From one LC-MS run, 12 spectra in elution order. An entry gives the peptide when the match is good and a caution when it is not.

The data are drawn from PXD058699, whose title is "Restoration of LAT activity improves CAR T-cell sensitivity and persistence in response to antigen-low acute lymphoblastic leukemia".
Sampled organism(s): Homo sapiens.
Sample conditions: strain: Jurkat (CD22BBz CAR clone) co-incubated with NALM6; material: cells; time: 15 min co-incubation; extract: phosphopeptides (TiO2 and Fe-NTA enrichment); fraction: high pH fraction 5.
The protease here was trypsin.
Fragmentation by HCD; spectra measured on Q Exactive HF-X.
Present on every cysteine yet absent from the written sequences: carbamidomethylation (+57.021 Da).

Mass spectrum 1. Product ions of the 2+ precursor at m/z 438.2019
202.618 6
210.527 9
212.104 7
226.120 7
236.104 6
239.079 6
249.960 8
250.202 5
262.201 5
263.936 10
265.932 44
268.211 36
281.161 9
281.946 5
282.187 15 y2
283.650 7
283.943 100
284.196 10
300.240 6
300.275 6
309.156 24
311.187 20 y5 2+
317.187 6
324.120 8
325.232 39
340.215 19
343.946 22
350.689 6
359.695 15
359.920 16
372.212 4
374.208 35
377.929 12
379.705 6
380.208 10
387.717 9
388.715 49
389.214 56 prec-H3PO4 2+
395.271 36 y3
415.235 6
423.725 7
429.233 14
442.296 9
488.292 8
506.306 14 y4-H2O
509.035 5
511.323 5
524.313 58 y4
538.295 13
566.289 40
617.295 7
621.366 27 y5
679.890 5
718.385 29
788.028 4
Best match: SS[Phospho]PELTR[Label:13C(6)] (0.75); or S[Phospho]SPELTR[Label:13C(6)] (0.25)
Protein match: Serine/arginine repetitive matrix protein 2 (SRRM2, Q9UQ35) | Residues: 1693-1699

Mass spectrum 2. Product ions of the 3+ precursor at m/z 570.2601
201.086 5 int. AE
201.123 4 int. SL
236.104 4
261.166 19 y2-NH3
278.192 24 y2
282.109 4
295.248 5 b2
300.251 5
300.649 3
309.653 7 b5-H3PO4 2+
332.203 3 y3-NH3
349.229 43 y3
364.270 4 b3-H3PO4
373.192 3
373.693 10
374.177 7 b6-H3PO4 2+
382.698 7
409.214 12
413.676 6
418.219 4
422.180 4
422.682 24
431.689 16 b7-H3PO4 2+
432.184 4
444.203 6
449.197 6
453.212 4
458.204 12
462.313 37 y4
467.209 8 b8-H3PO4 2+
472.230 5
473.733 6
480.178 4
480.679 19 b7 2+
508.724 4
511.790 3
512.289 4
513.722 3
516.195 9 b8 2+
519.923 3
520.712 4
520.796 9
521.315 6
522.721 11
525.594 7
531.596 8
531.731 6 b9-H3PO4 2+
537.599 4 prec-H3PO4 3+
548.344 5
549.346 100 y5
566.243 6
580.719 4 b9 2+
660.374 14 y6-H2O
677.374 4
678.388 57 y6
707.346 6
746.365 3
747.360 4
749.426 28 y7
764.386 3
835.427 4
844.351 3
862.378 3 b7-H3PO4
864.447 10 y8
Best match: K[Label:2H(4)]R[Label:13C(6)]S[Phospho]SS[Phospho]EDAESLAPR[Label:13C(6)] (0.45); or K[Label:2H(4)]R[Label:13C(6)]S[Phospho]S[Phospho]SEDAESLAPR[Label:13C(6)] (0.35); or K[Label:2H(4)]R[Label:13C(6)]SS[Phospho]S[Phospho]EDAESLAPR[Label:13C(6)] (0.20)
Protein match: La-related protein 7 (LARP7, Q4G0J3) | Residues: 296-309

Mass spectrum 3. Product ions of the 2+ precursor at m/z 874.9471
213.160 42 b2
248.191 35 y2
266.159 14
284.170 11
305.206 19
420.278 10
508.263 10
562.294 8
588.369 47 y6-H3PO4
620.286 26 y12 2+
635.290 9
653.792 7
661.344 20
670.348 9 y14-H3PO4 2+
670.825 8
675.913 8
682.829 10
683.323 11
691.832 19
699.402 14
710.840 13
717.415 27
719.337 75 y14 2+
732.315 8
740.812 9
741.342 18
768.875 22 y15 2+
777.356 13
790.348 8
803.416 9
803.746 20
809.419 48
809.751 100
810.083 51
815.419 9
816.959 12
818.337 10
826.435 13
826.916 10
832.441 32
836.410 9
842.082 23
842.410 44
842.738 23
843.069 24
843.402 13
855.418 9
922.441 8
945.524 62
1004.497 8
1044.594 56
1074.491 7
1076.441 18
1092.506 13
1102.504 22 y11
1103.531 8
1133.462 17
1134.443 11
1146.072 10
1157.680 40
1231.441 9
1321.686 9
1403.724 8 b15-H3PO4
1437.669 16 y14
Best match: LVVPTHGNSSAAVST[Phospho]PK[Label:2H(4)] (0.50); or LVVPTHGNSSAAVS[Phospho]TPK[Label:2H(4)] (0.20)

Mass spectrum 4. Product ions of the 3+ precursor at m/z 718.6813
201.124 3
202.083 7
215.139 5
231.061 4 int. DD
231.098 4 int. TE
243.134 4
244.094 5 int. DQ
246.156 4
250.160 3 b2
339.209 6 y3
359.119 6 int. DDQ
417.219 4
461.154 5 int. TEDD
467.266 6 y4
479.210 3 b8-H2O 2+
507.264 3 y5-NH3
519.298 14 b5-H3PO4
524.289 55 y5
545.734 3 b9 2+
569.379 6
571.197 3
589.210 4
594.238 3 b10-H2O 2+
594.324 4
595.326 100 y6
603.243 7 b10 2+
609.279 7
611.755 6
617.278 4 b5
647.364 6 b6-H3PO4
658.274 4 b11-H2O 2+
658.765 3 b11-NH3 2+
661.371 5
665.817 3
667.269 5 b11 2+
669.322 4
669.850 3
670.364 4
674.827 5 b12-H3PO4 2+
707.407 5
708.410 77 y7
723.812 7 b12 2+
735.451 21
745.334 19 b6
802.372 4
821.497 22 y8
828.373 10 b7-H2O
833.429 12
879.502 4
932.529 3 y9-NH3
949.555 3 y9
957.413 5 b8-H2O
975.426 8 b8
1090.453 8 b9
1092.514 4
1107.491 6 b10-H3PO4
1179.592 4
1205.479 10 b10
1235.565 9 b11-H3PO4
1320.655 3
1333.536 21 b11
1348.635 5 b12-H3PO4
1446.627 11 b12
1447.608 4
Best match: SR[Label:13C(6)]TS[Phospho]VQTEDDQLIAGQSAR[Label:13C(6)] (0.55); or SR[Label:13C(6)]T[Phospho]SVQTEDDQLIAGQSAR[Label:13C(6)] (0.40)

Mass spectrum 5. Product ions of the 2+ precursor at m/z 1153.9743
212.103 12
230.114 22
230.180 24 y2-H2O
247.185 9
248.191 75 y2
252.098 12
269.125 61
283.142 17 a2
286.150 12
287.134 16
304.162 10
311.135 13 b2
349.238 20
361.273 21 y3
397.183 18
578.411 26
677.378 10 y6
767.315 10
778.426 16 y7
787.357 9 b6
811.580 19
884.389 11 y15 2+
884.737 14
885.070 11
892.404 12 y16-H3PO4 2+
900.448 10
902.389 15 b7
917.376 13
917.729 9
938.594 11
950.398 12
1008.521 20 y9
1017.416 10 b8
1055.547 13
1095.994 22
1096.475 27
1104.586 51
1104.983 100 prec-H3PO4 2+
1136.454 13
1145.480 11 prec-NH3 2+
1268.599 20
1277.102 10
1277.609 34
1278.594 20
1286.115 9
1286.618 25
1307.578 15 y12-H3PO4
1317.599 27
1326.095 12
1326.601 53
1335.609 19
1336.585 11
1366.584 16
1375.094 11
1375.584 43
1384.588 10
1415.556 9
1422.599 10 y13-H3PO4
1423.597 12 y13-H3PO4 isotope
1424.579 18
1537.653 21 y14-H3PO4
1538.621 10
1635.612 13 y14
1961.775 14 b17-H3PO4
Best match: YFDNK[Label:2H(4)]DDDS[Phospho]DTETSNDLPK[Label:2H(4)] (0.98)
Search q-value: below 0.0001 | Protein match: Zinc finger protein 639 (ZNF639, Q9UID6) | Residues: 52-70 | Stretches of unproven order: Y1-F2, D3-N4, S9-D10, T11-E12, S14-D16, P18-K19

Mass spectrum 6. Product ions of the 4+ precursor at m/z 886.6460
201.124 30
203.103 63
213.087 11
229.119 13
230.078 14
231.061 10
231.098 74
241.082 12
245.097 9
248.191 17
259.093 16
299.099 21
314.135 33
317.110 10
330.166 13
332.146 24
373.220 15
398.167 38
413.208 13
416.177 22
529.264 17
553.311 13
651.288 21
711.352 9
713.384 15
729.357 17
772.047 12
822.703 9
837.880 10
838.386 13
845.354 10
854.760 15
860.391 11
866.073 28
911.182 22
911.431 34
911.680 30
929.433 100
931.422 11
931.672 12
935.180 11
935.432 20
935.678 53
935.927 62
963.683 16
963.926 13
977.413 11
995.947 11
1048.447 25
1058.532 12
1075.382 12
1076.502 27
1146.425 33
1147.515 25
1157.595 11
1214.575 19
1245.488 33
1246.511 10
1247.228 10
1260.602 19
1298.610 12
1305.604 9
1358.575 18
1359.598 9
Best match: not identified

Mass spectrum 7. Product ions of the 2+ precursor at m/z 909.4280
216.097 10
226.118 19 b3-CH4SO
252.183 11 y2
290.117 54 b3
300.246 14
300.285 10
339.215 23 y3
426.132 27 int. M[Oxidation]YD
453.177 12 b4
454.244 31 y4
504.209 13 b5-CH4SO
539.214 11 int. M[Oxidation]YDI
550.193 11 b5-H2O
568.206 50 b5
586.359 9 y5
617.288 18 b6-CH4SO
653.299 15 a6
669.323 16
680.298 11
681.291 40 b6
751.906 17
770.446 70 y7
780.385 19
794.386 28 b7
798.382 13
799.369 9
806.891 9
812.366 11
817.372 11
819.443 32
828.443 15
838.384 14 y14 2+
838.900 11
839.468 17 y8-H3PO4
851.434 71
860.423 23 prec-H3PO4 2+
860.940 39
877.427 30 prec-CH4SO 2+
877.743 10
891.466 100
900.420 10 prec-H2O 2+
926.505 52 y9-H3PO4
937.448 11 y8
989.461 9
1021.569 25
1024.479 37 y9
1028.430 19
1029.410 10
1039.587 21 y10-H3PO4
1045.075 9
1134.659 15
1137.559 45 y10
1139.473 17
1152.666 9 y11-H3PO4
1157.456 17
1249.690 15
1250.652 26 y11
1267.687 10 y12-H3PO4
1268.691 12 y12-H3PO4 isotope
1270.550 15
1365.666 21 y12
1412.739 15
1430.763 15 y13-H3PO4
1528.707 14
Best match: AAM[Oxidation]YDIISS[Phospho]PSK[Label:2H(4)]DSTK[Label:2H(4)] (0.99)
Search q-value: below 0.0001 | Protein match: Nipped-B-like protein (NIPBL, Q6KC79) | Residues: 342-357 | Stretches of unproven order: P10-S11, T15-K16

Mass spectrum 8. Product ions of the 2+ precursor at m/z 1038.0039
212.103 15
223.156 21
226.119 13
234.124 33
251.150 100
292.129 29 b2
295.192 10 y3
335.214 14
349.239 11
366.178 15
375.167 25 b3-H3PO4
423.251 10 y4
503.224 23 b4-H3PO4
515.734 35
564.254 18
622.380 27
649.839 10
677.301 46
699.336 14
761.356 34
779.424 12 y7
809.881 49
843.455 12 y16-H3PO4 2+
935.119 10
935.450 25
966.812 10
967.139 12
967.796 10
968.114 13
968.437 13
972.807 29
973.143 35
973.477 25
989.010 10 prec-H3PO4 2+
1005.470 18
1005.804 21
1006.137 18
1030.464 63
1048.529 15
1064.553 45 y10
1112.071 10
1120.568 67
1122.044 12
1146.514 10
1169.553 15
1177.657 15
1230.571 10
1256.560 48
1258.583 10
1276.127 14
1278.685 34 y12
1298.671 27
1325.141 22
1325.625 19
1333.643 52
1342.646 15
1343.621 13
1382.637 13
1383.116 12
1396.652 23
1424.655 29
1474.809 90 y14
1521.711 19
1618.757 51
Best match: YQT[Phospho]QPVTLGEVEQVQSGK[Label:2H(4)] (0.99)
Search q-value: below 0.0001 | Protein match: Supervillin (SVIL, O95425) | Residues: 850-867 | Stretches of unproven order: Y1-Q2, T3-Q4, P5-V6, T7-L8, G9-V11, E12-V14, S16-K18

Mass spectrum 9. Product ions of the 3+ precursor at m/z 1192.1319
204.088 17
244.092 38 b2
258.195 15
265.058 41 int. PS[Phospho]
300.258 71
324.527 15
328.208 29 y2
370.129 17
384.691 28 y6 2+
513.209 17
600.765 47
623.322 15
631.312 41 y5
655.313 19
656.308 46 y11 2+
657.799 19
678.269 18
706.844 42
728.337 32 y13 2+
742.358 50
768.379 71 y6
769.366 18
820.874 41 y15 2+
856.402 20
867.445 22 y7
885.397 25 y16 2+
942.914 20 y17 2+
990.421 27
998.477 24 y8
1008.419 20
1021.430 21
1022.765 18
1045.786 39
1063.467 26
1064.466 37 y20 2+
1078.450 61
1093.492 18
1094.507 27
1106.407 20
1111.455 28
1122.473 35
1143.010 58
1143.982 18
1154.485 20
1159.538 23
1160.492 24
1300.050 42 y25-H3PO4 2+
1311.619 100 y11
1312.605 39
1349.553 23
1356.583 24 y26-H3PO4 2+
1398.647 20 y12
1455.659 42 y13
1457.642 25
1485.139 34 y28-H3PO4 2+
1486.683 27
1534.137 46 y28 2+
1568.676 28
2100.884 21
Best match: DQPS[Phospho]PCLSS[Phospho]AEDSGVDEGQGSPSEMVHSSEFR[Label:13C(6)] (0.55); or DQPS[Phospho]PCLS[Phospho]SAEDSGVDEGQGSPSEMVHSSEFR[Label:13C(6)] (0.35); or DQPS[Phospho]PCLSSAEDS[Phospho]GVDEGQGSPSEMVHSSEFR[Label:13C(6)] (0.10)
Protein match: Pleckstrin homology domain-containing family M member 2 (PLEKHM2, Q8IWE5) | Residues: 556-587

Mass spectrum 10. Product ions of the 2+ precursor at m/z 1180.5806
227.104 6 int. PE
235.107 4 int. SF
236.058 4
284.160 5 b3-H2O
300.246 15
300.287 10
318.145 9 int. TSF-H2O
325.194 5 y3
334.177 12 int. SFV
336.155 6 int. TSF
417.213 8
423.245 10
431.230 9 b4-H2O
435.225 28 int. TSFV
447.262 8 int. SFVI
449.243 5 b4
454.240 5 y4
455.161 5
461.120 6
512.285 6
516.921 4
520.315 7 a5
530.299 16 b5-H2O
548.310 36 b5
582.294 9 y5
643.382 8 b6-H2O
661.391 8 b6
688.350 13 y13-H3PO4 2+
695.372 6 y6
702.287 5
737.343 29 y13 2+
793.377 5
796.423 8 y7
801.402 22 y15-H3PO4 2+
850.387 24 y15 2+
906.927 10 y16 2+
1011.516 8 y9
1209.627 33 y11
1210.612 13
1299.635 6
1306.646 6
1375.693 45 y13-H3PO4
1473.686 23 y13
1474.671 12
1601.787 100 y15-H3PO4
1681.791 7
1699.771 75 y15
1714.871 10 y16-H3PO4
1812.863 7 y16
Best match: ITSFVIPEPS[Phospho]PTSQTIQEGSR[Label:13C(6)] (0.98)
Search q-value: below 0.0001 | Protein match: Eukaryotic translation initiation factor 2D (EIF2D, P41214) | Residues: 352-372 | Stretches of unproven order: I1-F4, P7-E8, P9-S10, P11-T12, S13-Q14, G19-R21

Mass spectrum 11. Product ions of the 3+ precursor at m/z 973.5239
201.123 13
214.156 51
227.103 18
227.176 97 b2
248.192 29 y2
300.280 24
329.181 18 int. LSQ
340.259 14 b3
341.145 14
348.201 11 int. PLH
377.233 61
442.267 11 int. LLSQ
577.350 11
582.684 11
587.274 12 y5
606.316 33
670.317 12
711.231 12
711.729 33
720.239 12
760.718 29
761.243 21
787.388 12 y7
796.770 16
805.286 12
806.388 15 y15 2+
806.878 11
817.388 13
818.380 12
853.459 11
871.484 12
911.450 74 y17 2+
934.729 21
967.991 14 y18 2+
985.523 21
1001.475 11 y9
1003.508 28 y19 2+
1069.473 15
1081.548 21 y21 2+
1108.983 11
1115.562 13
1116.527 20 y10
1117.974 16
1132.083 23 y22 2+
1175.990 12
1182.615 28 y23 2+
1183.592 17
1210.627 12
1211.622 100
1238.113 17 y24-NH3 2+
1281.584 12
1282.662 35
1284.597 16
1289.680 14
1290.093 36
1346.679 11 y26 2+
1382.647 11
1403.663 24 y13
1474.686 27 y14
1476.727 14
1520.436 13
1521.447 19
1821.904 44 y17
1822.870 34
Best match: ILLSQTTGVAIPLHASSLDDVSLAST[Phospho]PK[Label:2H(4)] (0.75); or ILLSQTTGVAIPLHASSLDDVSLAS[Phospho]TPK[Label:2H(4)] (0.25)
Protein match: Nucleoprotein TPR (TPR, P12270) | Residues: 616-643

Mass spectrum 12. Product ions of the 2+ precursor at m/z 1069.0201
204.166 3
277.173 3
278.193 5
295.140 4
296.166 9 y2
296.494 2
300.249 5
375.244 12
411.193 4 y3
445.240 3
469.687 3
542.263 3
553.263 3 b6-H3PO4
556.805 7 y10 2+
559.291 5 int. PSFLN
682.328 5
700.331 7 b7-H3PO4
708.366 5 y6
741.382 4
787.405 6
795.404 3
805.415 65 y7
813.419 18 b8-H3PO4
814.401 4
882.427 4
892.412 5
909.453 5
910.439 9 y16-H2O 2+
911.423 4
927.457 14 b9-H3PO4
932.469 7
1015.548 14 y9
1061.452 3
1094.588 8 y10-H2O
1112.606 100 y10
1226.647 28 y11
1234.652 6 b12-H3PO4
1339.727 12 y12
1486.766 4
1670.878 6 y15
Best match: GELS[Phospho]PSFLNPPLPPSIDDR[Label:13C(6)] (0.90); or GELSPS[Phospho]FLNPPLPPSIDDR[Label:13C(6)] (0.10)
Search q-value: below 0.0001 | Protein match: Microtubule-associated protein 1A (MAP1A, P78559) | Residues: 2446-2464 | Stretches of unproven order: G1-S4, P5-F7, P11-L12, P14-I16, D18-R19